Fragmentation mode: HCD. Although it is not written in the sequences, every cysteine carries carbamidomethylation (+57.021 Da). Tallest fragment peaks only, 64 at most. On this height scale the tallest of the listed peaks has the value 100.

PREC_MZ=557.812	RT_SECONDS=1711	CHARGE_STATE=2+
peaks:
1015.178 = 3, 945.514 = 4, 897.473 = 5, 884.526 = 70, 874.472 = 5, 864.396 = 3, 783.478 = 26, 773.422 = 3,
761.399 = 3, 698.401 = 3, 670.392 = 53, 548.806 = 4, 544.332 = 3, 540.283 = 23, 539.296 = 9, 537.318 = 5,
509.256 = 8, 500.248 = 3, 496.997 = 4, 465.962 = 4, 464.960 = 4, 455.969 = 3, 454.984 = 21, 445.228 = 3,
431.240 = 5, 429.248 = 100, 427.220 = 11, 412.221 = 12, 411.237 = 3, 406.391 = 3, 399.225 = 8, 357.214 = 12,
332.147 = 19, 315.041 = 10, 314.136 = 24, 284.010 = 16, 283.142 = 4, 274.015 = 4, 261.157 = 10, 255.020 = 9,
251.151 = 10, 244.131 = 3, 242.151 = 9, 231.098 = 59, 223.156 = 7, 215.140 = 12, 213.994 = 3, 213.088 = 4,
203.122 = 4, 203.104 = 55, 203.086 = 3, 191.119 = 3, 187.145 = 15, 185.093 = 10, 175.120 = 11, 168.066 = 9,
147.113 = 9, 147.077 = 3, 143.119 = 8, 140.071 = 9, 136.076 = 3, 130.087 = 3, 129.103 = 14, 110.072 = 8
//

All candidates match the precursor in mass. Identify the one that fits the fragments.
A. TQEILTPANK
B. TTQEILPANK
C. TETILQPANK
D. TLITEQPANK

TETILQPANK (C).

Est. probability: 99%
Annotation:
y4: 429.25
y8: 884.53
b2: 231.10
a2: 203.10
y6: 670.39
y7: 783.48
b3-H2O: 314.14
y5-NH3: 540.28
b3: 332.15
int(TI-CO): 187.15
y1-H2O: 129.10
int(TI): 215.14
y4-NH3: 412.22
b4-H2O: 427.22
y2: 261.16
int(LQ): 242.15
y1: 147.11
precursor-H2O^2: 548.81
b2-H2O: 213.09
int(PAN): 283.14
y1-NH3: 130.09
y4-H2O: 411.24
y2-NH3: 244.13
b4: 445.23